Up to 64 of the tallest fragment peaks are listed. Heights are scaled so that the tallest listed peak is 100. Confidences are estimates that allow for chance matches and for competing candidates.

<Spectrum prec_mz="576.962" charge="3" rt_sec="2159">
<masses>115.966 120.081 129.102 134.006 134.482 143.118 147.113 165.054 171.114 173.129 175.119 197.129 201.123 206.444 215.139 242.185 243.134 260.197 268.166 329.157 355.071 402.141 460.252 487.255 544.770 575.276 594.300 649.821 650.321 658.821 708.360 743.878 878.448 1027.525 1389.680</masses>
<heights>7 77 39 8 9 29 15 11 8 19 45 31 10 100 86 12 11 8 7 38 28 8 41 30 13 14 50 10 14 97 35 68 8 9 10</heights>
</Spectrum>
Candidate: ELAVEVDRLEDVADR (confidence 0.99)
Mods: none
Elemental formula: C72H121N21O28
Share of listed intensity explained: 55%
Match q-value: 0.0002
Species: Pyrococcus furiosus
Precursor neutral mass: 1727.864 Da
Stretches of unproven order: E1-L2, R8-E10, V12-D14
Fragment assignments:
* 143.118 = AV-CO internal
* 171.114 = AV internal
* 175.119 = y1
* 215.139 = a2
* 243.134 = b2
* 460.252 = y4
* 487.255 = y8++
* 544.770 = y9++
* 575.276 = y5
* 594.300 = y10++
* 649.821 = y11-H2O++
* 650.321 = y11-H2O++ M+1
* 658.821 = y11++
* 708.360 = y12++
* 743.878 = y13++

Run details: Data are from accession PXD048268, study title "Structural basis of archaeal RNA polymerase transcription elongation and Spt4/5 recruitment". Species: Pyrococcus furiosus. Sample conditions: strain: HisOnly; material: His-tag affinity eluate from cell lysate; genotype: plasmid expressing 6xHis-tag only; treatment: pulldown bait: His-tag only (control); time: 12 hours growth; medium: half-strength SME with yeast extract, peptone, pyruvate; setting: 95 °C, anaerobic. Protease used: trypsin. Instrument of acquisition: Q Exactive HF.